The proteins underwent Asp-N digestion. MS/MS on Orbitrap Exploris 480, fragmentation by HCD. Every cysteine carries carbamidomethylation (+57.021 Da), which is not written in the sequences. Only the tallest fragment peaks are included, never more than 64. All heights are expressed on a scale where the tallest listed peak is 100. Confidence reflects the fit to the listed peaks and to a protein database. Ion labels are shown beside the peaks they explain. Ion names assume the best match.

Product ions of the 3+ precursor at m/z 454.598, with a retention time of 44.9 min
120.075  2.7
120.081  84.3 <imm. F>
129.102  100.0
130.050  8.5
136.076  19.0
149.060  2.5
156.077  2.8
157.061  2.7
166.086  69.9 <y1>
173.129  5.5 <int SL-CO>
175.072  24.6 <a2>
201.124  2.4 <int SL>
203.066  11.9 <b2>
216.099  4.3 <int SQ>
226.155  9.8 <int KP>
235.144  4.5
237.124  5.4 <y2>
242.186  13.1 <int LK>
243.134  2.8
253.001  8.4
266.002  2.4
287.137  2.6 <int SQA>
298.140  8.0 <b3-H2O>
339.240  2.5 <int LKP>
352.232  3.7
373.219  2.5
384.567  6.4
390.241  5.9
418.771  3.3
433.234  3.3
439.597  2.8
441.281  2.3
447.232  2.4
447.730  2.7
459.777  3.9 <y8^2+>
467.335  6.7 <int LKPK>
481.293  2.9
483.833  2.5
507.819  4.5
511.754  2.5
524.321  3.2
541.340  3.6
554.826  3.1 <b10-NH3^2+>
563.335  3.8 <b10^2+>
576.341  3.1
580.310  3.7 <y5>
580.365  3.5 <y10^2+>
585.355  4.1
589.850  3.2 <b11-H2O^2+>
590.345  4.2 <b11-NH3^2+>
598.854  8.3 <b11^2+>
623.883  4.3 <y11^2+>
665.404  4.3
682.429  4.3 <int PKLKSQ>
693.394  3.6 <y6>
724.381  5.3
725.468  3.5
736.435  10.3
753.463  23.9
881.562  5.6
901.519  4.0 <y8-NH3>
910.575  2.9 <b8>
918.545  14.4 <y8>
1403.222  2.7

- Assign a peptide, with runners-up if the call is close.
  {"DSLKPKLKSQAF": 0.99}

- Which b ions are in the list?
  b2, b8, b10 and b11.

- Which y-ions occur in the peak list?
  y1, y2, y5, y6, y8, y10 and y11.

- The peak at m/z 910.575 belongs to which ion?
  The peak at m/z 910.575 is assigned to b8, which represents the first 8 residues (DSLKPKLK), charge 1+.